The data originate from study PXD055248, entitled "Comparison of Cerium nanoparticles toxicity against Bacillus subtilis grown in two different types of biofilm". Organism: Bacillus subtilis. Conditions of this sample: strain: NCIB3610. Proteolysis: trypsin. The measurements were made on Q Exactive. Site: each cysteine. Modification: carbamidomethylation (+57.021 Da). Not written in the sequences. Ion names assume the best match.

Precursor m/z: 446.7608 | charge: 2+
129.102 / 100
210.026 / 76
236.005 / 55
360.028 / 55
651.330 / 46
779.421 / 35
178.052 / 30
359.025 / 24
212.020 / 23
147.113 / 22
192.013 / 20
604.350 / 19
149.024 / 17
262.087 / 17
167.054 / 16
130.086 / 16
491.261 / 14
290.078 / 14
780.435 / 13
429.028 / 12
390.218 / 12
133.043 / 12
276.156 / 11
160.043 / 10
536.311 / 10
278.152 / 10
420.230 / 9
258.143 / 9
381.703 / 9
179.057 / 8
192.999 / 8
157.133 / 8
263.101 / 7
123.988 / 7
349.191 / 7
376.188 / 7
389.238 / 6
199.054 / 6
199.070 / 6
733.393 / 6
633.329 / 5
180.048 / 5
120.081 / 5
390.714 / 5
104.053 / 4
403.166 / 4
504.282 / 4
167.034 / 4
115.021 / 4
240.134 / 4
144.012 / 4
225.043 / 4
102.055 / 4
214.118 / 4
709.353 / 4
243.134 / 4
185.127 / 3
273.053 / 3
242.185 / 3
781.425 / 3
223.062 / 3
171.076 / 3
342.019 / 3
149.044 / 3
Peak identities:
* 147.113 = y_1 +K
* 276.156 = y_2 +E
* 389.238 = y_3 +I
* 536.311 = y_4 +F
* 651.330 = y_5 +D
* 779.421 = y_6 +K
* 390.218 = y_6 2+
* 242.185 = b_2 +IK
* 504.282 = b_4 +DF
* 129.102 = y_1-H2O
* 130.086 = y_1-NH3
* 258.143 = y_2-H2O
* 633.329 = y_5-H2O
* 381.703 = y_6-NH3 2+
* 376.188 = DFI internal
* 102.055 = E immonium
* 120.081 = F immonium
Peptide: IKDFIEK (very strong)
Modified residues: none
Chemical formula: C42H69N9O12
Monoisotopic mass: 891.5066 Da
Precursor error: +0.5 ppm
Backbone bonds with an ion: 6 of 6
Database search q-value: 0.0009
Species: Bacillus subtilis
Measured neutral mass: 891.507 Da
Stretches of unproven order: none
Likely also present: CELAAAMK (2+, m/z 447.21): y_2 278.152, b_2 290.078, y_3 349.191, b_3 403.166, y_4 420.230, y_5 491.261, y_6 604.350, y_7 733.393